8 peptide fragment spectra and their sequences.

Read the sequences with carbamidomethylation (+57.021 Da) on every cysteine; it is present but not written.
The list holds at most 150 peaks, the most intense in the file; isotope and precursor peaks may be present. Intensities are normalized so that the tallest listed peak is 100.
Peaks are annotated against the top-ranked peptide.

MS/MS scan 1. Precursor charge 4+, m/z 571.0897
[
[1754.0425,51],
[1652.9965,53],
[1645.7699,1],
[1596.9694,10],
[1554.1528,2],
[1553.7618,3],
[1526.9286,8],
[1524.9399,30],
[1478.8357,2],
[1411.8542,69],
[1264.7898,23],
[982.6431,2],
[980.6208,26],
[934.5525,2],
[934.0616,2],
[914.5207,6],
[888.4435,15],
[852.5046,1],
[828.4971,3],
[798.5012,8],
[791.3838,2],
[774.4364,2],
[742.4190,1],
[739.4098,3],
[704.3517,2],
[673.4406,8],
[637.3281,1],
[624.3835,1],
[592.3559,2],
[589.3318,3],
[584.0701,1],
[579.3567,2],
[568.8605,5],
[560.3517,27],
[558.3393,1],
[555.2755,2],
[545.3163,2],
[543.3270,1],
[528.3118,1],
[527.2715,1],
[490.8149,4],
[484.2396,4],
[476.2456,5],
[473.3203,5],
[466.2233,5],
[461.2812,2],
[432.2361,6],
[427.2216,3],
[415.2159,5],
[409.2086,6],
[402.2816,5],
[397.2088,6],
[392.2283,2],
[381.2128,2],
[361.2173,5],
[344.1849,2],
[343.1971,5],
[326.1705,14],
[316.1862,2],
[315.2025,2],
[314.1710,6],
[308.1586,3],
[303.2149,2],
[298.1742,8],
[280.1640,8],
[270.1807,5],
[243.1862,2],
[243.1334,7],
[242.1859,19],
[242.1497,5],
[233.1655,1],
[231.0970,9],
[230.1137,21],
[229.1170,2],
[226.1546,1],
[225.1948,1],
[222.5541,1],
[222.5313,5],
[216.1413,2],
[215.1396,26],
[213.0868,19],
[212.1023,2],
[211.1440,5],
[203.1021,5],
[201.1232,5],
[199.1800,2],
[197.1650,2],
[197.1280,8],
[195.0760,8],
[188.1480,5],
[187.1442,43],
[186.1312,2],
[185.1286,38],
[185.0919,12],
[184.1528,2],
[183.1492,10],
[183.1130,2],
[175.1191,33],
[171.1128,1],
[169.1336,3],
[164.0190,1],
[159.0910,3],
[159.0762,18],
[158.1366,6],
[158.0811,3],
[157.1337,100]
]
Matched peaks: a2 at 157.13, a2 isotope at 158.14, int(TG) at 159.08, int(AV) at 171.11, y1 at 175.12, int(IS-H2O) at 183.11, int(PL-CO) at 183.15, int(PL-CO) isotope at 184.15, b2 at 185.13, b2 isotope at 186.13, int(TL-CO) at 187.14, int(TL-CO) isotope at 188.15, int(TL-H2O) at 197.13, int(IS) at 201.12, int(ET-CO) at 203.10, int(PL) at 211.14, int(TGA-H2O) at 212.10, int(ET-H2O) at 213.09, int(TL) at 215.14, int(TL) isotope at 216.14, int(TGA) at 230.11, int(ET) at 231.10, int(GAL) at 242.15, int(LE) at 243.13, int(TLT-H2O) at 298.17, y2 at 303.21, b3 at 314.17, int(TLT) at 316.19, int(LTGA) at 343.20, b4-H2O at 397.21, y3 at 402.28, b4 at 415.22, int(FQR) at 432.24, y4 at 473.32, y9++ at 490.81, b5 at 528.31, y5-NH3 at 543.33, int(LFQR) at 545.32, y5 at 560.35, y10++ at 568.86, y11-NH3++ at 624.38, y6 at 673.44, b8-H2O at 739.41, y14++ at 798.50, b16-H2O++ at 852.50, y17++ at 934.06, y9 at 980.62, y11 at 1264.79, y12 at 1411.85, y13 at 1524.94, y15 at 1653.00, y16 at 1754.04
Possible sequences: {"ALETLTGALFQRPPLISAVKR": "near certain, 99%"}
Modifications: none | Formula: C104H177N29O28 | Backbone bonds with an ion: 17 of 20 | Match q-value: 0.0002

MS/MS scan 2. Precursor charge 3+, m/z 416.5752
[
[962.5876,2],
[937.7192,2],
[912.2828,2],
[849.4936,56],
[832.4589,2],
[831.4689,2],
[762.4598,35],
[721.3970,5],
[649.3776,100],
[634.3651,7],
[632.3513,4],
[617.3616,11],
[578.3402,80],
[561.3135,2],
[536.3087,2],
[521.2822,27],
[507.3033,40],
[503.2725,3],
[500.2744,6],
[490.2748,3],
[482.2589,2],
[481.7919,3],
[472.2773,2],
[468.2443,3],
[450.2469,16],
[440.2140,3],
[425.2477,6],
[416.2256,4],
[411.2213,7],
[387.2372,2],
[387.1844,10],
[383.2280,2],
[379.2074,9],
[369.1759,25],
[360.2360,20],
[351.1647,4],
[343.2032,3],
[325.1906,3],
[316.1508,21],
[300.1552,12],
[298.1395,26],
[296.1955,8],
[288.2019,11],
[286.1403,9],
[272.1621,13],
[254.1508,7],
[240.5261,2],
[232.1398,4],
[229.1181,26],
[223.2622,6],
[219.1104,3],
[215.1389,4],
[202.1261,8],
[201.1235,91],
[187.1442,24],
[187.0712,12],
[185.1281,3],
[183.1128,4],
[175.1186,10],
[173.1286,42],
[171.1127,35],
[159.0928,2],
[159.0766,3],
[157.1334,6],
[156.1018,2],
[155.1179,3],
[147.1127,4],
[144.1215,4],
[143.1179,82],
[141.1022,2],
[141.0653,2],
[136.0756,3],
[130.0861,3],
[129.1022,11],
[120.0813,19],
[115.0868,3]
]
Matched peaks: immonium F at 120.08, y1-H2O at 129.10, y1-NH3 at 130.09, a2 at 143.12, a2 isotope at 144.12, y1 at 147.11, int(LA-CO) at 157.13, int(AD-CO) at 159.08, b2 at 171.11, int(LS-CO) at 173.13, int(LS-H2O) at 183.11, int(LA) at 185.13, int(AD) at 187.07, int(LS) at 201.12, int(LS) isotope at 202.13, int(AF) at 219.11, int(DL) at 229.12, int(SLA-H2O) at 254.15, int(SLA) at 272.16, b3 at 286.14, int(DLS-H2O) at 298.14, int(ADL) at 300.16, int(DLS) at 316.15, y6++ at 325.19, y3 at 360.24, int(ADLS) at 387.18, y8++ at 425.25, b5-H2O at 468.24, y9++ at 481.79, y4-NH3 at 490.27, y4 at 507.30, y5-NH3 at 561.31, y5 at 578.34, y6-NH3 at 632.35, y6 at 649.38, y7 at 762.46, y8-NH3 at 832.46, y8 at 849.49, y9 at 962.59
Possible sequences: {"VADLSLAAFGRK": "near certain, 99%"}
Modifications: none | Formula: C56H94N16O16 | Backbone bonds with an ion: 9 of 11 | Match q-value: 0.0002

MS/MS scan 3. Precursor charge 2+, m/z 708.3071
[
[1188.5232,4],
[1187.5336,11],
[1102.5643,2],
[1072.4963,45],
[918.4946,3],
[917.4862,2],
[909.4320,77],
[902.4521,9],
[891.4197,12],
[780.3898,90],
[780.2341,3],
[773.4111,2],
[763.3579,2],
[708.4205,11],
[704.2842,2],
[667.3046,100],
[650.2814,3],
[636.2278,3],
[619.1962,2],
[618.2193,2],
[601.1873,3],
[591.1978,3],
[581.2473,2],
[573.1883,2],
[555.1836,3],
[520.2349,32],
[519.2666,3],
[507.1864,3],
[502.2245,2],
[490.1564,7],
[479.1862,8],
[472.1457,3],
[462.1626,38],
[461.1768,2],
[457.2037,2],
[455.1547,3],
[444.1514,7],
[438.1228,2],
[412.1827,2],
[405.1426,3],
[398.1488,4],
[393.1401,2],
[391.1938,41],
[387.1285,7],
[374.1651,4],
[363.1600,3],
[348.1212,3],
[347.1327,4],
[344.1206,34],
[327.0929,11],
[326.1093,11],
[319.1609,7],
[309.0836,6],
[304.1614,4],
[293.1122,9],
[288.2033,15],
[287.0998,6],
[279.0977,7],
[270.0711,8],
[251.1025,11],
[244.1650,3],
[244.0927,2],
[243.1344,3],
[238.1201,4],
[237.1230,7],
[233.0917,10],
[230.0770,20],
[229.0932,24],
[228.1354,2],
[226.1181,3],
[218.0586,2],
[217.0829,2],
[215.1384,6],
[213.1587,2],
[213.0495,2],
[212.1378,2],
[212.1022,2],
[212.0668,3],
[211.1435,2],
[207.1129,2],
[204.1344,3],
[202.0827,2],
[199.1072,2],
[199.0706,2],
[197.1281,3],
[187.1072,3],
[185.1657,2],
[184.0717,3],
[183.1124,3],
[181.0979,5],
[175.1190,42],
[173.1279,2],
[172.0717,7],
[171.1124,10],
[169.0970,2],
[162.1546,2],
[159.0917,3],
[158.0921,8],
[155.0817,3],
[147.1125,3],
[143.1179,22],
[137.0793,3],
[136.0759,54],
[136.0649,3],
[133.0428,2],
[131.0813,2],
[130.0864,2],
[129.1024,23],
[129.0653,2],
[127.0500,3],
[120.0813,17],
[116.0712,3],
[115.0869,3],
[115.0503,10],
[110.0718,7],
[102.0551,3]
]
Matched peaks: immonium E at 102.06, b2 at 115.05, immonium F at 120.08, immonium Y at 136.08, immonium Y isotope at 137.08, y1-NH3 at 158.09, int(GN) at 172.07, y1 at 175.12, int(ES-H2O) at 199.07, int(ND-CO) at 202.08, b3-NH3 at 212.07, int(EI-CO) at 215.14, int(ES) at 217.08, b3 at 229.09, int(ND) at 230.08, int(EI) at 243.13, int(DY-CO) at 251.10, int(DY) at 279.10, int(GND) at 287.10, int(YE) at 293.11, y2 at 304.16, b4-H2O at 326.11, b4-NH3 at 327.09, b4 at 344.12, y3-NH3 at 374.17, y3 at 391.19, int(NDY) at 393.14, a5 at 479.19, b5-NH3 at 490.16, y4-H2O at 502.22, b5 at 507.19, y4 at 520.23, b6-H2O at 618.22, b6-NH3 at 619.20, b6 at 636.23, y5-NH3 at 650.28, y5 at 667.30, y6-NH3 at 763.36, y6 at 780.39, y7-H2O at 891.42, y7 at 909.43, y8 at 1072.50
Possible sequences: {"GGNDYEIFESER": "near certain, 99%"}
Modifications: none | Formula: C60H86N16O24 | Backbone bonds with an ion: 10 of 11 | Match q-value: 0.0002

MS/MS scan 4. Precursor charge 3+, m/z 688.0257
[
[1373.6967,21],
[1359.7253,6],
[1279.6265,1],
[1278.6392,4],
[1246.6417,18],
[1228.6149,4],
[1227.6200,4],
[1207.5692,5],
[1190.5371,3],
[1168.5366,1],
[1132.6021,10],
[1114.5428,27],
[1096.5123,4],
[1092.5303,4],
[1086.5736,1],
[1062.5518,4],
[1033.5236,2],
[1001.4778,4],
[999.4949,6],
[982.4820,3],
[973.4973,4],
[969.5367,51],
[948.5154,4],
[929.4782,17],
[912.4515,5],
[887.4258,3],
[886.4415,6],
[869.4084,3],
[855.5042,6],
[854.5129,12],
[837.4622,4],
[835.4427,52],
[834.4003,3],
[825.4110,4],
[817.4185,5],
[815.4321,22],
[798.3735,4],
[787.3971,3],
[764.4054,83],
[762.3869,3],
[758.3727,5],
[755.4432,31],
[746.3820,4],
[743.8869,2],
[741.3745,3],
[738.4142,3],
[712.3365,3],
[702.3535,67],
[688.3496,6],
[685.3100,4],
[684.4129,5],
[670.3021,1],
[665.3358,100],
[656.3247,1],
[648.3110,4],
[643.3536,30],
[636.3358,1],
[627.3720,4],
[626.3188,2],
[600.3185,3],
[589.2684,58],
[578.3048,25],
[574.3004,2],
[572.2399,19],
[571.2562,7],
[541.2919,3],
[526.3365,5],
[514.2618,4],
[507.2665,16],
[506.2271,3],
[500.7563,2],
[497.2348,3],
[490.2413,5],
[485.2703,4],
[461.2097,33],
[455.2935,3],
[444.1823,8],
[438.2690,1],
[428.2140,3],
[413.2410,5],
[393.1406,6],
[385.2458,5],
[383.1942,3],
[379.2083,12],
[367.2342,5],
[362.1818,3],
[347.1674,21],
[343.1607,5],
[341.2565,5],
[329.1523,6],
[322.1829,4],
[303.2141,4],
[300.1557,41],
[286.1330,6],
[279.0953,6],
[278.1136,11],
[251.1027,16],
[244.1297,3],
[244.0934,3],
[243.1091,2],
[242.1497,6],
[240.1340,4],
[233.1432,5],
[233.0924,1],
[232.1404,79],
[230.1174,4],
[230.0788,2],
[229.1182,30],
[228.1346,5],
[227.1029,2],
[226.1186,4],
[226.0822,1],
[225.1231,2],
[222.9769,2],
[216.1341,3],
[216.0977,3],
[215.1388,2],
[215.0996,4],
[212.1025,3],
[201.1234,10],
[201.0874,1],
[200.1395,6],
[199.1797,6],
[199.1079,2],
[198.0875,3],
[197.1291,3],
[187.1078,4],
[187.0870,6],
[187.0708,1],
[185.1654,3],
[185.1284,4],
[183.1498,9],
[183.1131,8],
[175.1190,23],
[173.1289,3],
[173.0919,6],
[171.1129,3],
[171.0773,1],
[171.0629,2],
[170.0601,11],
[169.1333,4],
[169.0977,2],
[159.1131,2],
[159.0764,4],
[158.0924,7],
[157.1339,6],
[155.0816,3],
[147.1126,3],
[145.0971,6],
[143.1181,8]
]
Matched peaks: y1-NH3 at 158.09, y1 at 175.12, a2 at 201.12, b2 at 229.12, b3 at 300.16, y2 at 322.18, int(DNL) at 343.16, y3-NH3 at 362.18, y3 at 379.21, a4 at 385.25, b4 at 413.24, int(DALQ) at 428.21, int(LQDK) at 485.27, y4-NH3 at 490.24, b9++ at 500.76, y4 at 507.27, b5 at 541.29, y5 at 578.30, y6-NH3 at 648.31, b6 at 656.32, y6 at 665.34, y7 at 764.41, y15++ at 825.41, y8 at 835.44, y9 at 948.52, b9-H2O at 982.48, b10-H2O at 1096.51, b10 at 1114.54, b11 at 1227.62, b11 isotope at 1228.61, y12 at 1278.64
Possible sequences: {"LDALQDKTDNLAVSAQGFR": "near certain, 99%"}
Modifications: none | Formula: C88H144N26O31 | Backbone bonds with an ion: 16 of 18 | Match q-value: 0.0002

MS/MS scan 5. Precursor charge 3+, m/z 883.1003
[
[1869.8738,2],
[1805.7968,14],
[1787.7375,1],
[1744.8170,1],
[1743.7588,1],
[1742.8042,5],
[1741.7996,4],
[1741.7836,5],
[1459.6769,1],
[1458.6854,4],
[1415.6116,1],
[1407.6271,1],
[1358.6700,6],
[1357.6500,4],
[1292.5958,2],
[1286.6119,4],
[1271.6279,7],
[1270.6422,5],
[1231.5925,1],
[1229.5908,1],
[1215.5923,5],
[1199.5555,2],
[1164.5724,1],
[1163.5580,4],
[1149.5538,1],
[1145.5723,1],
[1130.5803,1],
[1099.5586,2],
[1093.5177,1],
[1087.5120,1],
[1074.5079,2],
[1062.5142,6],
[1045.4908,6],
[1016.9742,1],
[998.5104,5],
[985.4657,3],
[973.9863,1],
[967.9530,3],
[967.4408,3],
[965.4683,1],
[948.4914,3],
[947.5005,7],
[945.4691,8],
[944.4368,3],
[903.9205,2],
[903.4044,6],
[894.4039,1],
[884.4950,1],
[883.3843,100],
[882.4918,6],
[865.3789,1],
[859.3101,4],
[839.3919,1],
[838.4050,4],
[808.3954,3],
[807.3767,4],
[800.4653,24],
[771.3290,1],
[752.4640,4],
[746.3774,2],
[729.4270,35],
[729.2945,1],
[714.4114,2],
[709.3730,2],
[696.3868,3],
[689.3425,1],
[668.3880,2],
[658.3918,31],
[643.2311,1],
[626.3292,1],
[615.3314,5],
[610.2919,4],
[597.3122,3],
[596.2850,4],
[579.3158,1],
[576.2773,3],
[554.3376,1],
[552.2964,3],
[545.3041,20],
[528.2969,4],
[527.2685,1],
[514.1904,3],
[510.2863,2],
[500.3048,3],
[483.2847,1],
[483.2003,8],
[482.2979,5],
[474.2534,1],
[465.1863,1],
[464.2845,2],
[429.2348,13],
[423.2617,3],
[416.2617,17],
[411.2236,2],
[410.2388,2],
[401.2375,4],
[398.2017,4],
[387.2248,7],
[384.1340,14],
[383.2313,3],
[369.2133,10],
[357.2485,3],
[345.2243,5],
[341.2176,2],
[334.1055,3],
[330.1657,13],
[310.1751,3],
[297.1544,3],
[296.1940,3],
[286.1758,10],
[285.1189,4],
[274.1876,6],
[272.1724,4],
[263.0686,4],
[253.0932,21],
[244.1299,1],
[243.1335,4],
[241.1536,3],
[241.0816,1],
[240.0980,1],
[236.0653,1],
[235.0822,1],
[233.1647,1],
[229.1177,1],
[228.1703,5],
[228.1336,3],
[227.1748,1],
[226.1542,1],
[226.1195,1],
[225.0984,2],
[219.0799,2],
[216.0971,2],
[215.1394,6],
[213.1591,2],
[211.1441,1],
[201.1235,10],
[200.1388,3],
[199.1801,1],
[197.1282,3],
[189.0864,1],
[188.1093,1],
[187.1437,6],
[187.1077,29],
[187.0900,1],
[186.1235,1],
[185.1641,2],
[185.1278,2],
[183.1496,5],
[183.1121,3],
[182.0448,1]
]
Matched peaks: int(VT-H2O) at 183.11, int(AL) at 185.13, b2 at 187.11, int(TL-CO) at 187.14, b2 isotope at 188.11, int(TL-H2O) at 197.13, int(VT) at 201.12, int(TL) at 215.14, int(M[Oxidation]A) at 219.08, int(KP) at 226.15, int(VK) at 228.17, int(LD) at 229.12, int(LE) at 243.13, int(DM[Oxidation]) at 263.07, y2 at 274.19, b3 at 286.18, int(TLD) at 330.17, int(DM[Oxidation]A) at 334.11, y3 at 345.22, b4-H2O at 369.21, b4 at 387.22, y4 at 416.26, int(VTLD) at 429.23, y9++ at 474.25, b5-H2O at 482.30, b5 at 500.30, int(PWDD) at 514.19, y5 at 545.30, b6 at 615.33, int(PWDDE) at 643.23, y6 at 658.39, b7-H2O at 696.39, b7 at 714.41, y7 at 729.43, y8 at 800.47, y16-H2O++ at 894.40, y16++ at 903.40, y9 at 947.50, y17++ at 967.44, y18++ at 1016.97, y10-NH3 at 1045.49, y10 at 1062.51, y19++ at 1074.51, y11-H2O at 1145.57, y11 at 1163.56, y23-H2O++ at 1271.63, y12 at 1292.60, y13 at 1407.63, y16-CH4SO at 1741.80, y16-CH4SO isotope at 1742.80, y16 at 1805.80
Possible sequences: {"SVVTLDVKPWDDETDM[Oxidation]AALEAAVR": "near certain, 99%"}
Modifications: oxidation on M16 | Formula: C114H183N29O41S | Backbone bonds with an ion: 19 of 23 | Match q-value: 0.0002

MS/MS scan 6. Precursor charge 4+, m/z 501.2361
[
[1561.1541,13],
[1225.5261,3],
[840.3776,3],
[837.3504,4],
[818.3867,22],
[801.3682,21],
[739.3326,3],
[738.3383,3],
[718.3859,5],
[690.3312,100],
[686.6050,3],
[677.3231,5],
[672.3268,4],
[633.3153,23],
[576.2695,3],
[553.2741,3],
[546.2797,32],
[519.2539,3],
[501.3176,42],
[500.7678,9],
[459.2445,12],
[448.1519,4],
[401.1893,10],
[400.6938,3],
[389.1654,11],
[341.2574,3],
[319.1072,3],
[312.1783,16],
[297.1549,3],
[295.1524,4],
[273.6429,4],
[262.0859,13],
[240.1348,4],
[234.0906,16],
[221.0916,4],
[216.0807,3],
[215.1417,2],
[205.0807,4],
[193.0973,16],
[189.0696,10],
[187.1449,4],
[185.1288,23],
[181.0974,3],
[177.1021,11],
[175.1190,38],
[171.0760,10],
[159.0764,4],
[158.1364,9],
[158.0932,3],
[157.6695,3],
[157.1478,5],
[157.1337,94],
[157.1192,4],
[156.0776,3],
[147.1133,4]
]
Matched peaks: a2 at 157.13, y1-NH3 at 158.09, int(TG) at 159.08, y1 at 175.12, b2 at 185.13, int(GY-CO) at 193.10, int(GY) at 221.09, int(CT-CO) at 234.09, int(CT) at 262.09, y4++ at 273.64, y2-NH3 at 295.15, y2 at 312.18, int(CTG) at 319.11, y7-H2O++ at 400.69, y7-NH3++ at 401.19, int(CTGE) at 448.15, y3 at 459.24, y4 at 546.28, y5 at 633.32, y6-H2O at 672.33, y12-NH3++ at 677.32, y6 at 690.33, y7-NH3 at 801.37, y7 at 818.39, y11-NH3 at 1225.53
Possible sequences: {"ALCTGEKGFGYQGSSFHR": "very likely, 90%"}
Modifications: only the fixed ones | Formula: C87H128N26O27S | Backbone bonds with an ion: 8 of 17 | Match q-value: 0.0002

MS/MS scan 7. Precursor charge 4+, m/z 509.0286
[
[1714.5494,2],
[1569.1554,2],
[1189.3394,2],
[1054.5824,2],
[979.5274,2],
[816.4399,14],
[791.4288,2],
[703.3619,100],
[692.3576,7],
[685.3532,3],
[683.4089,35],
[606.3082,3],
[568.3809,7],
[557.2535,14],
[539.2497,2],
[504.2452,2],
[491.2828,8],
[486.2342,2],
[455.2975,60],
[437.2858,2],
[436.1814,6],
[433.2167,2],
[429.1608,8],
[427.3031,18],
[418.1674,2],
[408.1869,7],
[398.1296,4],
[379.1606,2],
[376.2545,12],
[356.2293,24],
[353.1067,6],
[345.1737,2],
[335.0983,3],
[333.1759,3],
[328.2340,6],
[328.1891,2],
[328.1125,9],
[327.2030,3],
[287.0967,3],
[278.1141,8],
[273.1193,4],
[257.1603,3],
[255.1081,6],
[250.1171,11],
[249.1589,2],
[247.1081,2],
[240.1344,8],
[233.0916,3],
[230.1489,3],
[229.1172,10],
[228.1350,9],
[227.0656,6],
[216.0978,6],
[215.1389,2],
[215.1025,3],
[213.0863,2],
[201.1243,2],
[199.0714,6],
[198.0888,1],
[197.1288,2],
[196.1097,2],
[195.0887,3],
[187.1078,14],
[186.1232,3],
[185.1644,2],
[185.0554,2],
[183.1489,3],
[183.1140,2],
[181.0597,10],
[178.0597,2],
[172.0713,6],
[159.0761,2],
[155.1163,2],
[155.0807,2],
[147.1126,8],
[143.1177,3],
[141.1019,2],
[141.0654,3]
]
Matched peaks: int(GT-H2O) at 141.07, y1 at 147.11, int(GT) at 159.08, b2 at 186.12, int(DV-CO) at 187.11, int(TN-H2O) at 198.09, int(ID-CO) at 201.12, int(PD) at 213.09, int(DV) at 215.10, int(TN) at 216.10, int(GAV) at 228.14, int(ID) at 229.12, int(TK) at 230.15, b3-NH3 at 240.13, int(NY-CO) at 250.12, int(GTN-H2O) at 255.11, b3 at 257.16, int(GTN) at 273.12, int(NY) at 278.11, int(GAVV) at 327.20, int(PDD) at 328.11, int(VID) at 328.19, a4 at 328.23, int(DTK) at 345.17, b4 at 356.23, y3 at 376.25, int(TNY) at 379.16, a5 at 427.30, int(PDDT) at 429.16, int(GTNY) at 436.18, b5-H2O at 437.29, b5 at 455.30, y4 at 491.28, int(PDDTK) at 557.25, b6 at 568.38, y5 at 606.31, b7 at 683.41, y6-H2O at 685.35, y6 at 703.36, y7 at 816.44, b11 at 1054.58
Possible sequences: {"KGAVVIDVGTNYIPDDTKK": "near certain, 99%"}
Modifications: none | Formula: C90H149N23O30 | Backbone bonds with an ion: 13 of 18 | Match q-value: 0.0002

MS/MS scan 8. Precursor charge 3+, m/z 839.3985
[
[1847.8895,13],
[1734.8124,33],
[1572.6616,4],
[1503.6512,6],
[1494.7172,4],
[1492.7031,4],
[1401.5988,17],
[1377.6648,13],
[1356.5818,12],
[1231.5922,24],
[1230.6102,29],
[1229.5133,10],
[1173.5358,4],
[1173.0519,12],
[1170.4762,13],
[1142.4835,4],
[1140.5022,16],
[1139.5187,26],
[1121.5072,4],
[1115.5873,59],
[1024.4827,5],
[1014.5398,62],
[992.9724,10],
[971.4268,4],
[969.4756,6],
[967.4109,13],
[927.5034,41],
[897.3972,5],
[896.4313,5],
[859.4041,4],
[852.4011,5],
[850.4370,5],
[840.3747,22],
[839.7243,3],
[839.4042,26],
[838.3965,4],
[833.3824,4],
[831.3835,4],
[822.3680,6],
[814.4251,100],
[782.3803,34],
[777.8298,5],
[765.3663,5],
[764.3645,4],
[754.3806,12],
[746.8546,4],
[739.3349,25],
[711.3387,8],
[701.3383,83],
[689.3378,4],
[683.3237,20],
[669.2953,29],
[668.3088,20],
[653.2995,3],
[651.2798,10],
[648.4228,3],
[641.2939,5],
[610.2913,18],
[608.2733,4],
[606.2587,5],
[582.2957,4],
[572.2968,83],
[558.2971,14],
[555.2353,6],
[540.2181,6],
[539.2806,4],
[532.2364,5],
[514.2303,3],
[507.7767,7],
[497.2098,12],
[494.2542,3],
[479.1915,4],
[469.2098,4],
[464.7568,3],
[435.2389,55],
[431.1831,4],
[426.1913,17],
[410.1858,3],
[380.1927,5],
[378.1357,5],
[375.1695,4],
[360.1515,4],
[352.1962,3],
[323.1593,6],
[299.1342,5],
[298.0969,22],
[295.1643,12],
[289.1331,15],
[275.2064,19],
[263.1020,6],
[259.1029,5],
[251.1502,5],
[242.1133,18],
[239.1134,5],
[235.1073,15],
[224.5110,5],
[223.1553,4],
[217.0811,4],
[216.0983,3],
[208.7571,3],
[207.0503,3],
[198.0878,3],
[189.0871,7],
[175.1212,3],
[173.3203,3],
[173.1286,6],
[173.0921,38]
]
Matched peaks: b2 at 173.09, int(TS) at 189.09, int(NT-H2O) at 198.09, int(NT) at 216.10, int(DT) at 217.08, int(HL-CO) at 223.16, int(DF-CO) at 235.11, int(TH) at 239.11, b3-H2O at 242.11, int(HL) at 251.15, int(SGN) at 259.10, int(DF) at 263.10, y2 at 275.21, int(CK) at 289.13, int(HC) at 298.10, b4-H2O at 299.13, int(THL) at 352.20, int(TSGN) at 360.15, int(LEH) at 380.19, int(HCK) at 426.19, b5 at 431.18, y3 at 435.24, y8++ at 507.78, b6-H2O at 514.23, b6 at 532.24, int(EHCK) at 555.24, y9++ at 558.30, y4 at 572.30, b7-H2O at 651.28, b7 at 669.30, y5-H2O at 683.32, y11++ at 689.34, y5 at 701.34, y12++ at 746.85, a8 at 754.38, b8-H2O at 764.36, b8 at 782.38, y6 at 814.43, b9-NH3 at 822.37, precursor-H2O+++ at 833.38, precursor+++ at 839.40, y15-NH3++ at 859.40, b10 at 896.43, y7 at 927.50, y17++ at 992.97, y8 at 1014.54, b11 at 1024.48, y9 at 1115.59, b21++ at 1121.51, b12 at 1139.52, y10 at 1230.61, y11 at 1377.66, b14 at 1401.60, y12 at 1492.70, b16-NH3 at 1572.66, y15 at 1734.81, y16 at 1847.89
Possible sequences: {"ATSGNTHLGGQDFDTSLLEHCKK": "near certain, 99%"}
Modifications: only the fixed ones | Formula: C105H166N32O38S | Backbone bonds with an ion: 17 of 22 | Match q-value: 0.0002

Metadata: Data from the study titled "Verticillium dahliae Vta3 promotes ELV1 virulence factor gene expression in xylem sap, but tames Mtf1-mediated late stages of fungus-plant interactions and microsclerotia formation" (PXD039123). Sample: Verticillium dahliae JR2. The study examines how the transcription factor Vta3 of the tomato wilt fungus Verticillium dahliae controls virulence genes and the regulator Mtf1. For proteomics, GFP-Trap pull-downs from the wild type, a free-GFP strain and a Vta3-GFP strain tested whether Mtf1 co-purifies with Vta3. The proteins had been digested by trypsin. Run on Q Exactive HF. Processing: isotope clusters collapsed and converted to charge 1; other peaks left as measured.